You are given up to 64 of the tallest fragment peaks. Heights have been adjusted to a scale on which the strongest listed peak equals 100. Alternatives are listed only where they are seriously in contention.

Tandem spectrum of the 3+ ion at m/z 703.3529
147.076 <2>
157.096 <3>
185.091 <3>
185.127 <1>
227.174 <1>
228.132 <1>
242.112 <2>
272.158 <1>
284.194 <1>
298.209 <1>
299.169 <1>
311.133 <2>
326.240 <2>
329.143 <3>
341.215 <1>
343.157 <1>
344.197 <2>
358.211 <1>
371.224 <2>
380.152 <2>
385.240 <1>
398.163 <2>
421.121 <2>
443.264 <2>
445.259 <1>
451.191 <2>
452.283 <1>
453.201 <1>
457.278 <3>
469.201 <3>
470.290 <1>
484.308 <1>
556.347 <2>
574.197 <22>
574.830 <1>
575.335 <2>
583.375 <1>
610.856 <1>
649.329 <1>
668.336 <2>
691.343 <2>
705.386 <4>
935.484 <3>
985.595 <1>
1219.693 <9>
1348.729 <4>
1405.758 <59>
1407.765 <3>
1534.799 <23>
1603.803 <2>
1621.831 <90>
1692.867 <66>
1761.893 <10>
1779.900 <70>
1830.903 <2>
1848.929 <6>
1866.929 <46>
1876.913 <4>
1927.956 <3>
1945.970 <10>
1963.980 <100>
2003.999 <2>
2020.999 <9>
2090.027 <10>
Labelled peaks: 985.595 is y_9; 574.830 is y_10++; 1219.693 is y_11; 1348.729 is y_12; 1405.758 is y_13; 1534.799 is y_14; 1621.831 is y_15; 1692.867 is y_16; 1779.900 is y_17; 1866.929 is y_18; 1963.980 is y_19; 2020.999 is y_20; 242.112 is b_3; 329.143 is b_4; 1761.893 is y_17-H2O; 1848.929 is y_18-H2O; 1945.970 is y_19-H2O; 311.133 is b_4-H2O; 398.163 is b_5-H2O; 469.201 is b_6-H2O; 157.096 is int. PS-CO; 185.091 is int. PS; 343.157 is int. PSSA
Top candidate: SGPSSASEGEAYAFPGLRGLR-[Amidated] [near certain]
Mods: amidation on the C-terminus
Molecular formula: C91H142N28O30
Error: -3.7 ppm
Matched intensity: 83%
Protein: Neuropeptide-Like Protein (nlp-58, B3WFV5)
Observed mass: 2107.037 Da

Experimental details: The sample derives from Caenorhabditis elegans. Sample details: material: whole worms (adult hermaphrodites); time: day 2 of adulthood; medium: liquid culture with E. coli OP50; extract: methanol/water/acetic acid peptide extract, delipidated, size-excluded, C18 desalted. Protease treatment was omitted before the peptides were measured. The measurements were made on Q Exactive.